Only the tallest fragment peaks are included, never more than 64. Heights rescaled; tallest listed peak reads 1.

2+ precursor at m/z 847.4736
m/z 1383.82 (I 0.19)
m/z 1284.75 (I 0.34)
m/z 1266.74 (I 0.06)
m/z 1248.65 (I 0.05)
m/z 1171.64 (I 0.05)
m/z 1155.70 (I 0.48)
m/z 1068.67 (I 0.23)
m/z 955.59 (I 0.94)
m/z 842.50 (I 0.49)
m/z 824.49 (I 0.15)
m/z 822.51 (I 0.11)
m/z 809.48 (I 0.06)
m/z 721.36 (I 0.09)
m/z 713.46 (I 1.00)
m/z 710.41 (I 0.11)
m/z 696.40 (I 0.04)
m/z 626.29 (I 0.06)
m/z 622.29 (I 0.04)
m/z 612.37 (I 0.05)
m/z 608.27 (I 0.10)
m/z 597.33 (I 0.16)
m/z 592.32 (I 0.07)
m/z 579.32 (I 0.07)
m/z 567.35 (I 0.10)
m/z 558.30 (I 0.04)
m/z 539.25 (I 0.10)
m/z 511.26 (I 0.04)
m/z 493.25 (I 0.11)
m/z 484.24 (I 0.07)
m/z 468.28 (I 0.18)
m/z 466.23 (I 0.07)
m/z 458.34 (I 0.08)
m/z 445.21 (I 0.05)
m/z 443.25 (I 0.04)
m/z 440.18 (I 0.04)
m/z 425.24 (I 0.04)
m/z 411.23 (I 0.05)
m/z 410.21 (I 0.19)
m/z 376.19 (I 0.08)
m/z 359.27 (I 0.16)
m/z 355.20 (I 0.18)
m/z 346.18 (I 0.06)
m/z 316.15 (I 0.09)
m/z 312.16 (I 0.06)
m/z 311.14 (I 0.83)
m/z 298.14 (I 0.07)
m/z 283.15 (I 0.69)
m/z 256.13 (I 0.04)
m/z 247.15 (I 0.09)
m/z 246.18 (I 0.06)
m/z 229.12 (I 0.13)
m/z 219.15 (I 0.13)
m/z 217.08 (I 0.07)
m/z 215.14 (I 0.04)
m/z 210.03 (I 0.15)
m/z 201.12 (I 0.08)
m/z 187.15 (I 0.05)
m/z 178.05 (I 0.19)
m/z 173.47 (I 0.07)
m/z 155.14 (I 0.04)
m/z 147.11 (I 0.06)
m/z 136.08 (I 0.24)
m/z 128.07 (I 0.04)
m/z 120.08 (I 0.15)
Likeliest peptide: YFVESILEPSAVIVK (very high)
Molecular formula: C81H128N16O23 | Cleavages seen: 11 of 14 | Taxon: Kuenenia stuttgartiensis | Neutral mass: 1692.933 Da | Termini: one end was not made by the enzyme | Order not fixed by the main ion series: Y1-F2, P9-A11
Matched peaks: 147.11 = y1; 246.18 = y2; 359.27 = y3; 458.34 = y4; 713.46 = y7; 842.50 = y8; 955.59 = y9; 1068.67 = y10; 1155.70 = y11; 1284.75 = y12; 1383.82 = y13; 311.14 = b2; 410.21 = b3; 539.25 = b4; 626.29 = b5; 824.49 = y8-H2O; 1266.74 = y12-H2O; 608.27 = b5-H2O; 721.36 = b6-H2O; 283.15 = a2; 511.26 = a4; 201.12 = int(SI); 217.08 = int(ES); 219.15 = int(FV-CO); 229.12 = int(VE); 247.15 = int(FV); 256.13 = int(PSA); 298.14 = int(VES-H2O); 316.15 = int(VES); 355.20 = int(PSAV); 376.19 = int(FVE); 443.25 = int(ESIL); 468.28 = int(PSAVI); 567.35 = int(PSAVIV); 120.08 = imm. F; 136.08 = imm. Y

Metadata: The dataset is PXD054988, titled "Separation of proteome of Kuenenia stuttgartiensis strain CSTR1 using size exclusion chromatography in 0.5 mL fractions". The sample is from Candidatus Kuenenia stuttgartensis. Sample conditions: run type: fraction series; strain: CSTR1; material: cell extract; extract: size exclusion fraction F3 (0.5 mL); fraction: F3. Enzymatic digestion was performed using trypsin. Fragmentation: HCD; instrument: Orbitrap Fusion.